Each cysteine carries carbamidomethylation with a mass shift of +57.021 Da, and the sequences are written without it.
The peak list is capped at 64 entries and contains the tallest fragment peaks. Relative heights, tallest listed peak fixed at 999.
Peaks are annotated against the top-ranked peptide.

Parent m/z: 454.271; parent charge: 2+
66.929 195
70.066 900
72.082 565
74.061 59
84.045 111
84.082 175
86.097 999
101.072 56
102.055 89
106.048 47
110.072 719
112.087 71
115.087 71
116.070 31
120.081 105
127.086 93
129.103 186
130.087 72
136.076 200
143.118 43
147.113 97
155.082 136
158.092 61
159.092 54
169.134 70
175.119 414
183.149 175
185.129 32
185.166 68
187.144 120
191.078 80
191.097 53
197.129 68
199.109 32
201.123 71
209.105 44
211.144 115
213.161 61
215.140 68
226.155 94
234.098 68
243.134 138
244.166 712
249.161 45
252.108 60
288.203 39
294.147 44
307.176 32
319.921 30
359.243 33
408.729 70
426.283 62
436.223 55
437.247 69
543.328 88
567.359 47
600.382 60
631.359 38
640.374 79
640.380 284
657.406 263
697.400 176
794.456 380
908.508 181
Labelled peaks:
  175.119 y1
  359.243 y3
  543.328 y5
  640.380 y6
  697.400 y7
  794.456 y8
  211.144 b2
  158.092 y1-17
  183.149 a2
  436.223 int PGPPS
  70.066 P immonium
  86.097 L/I immonium
  112.087 R-17 immonium
Likeliest peptide: LPGPPSLAR
Conf.: 0.99
Alternatives: nothing close
Explained intensity: 38% | Bond coverage: 6 of 8 | Protein: Terpene synthase (SRIMR7_02535, A0ABY3YSX6) | Order not fixed by the main ion series: P5-S6, L7-A8

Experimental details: Source species: Streptomyces rimosus subsp. rimosus. The sample was digested using trypsin. Instrument used: Q Exactive HF. Fragments with a clear isotope pattern were recalculated as singly charged ions.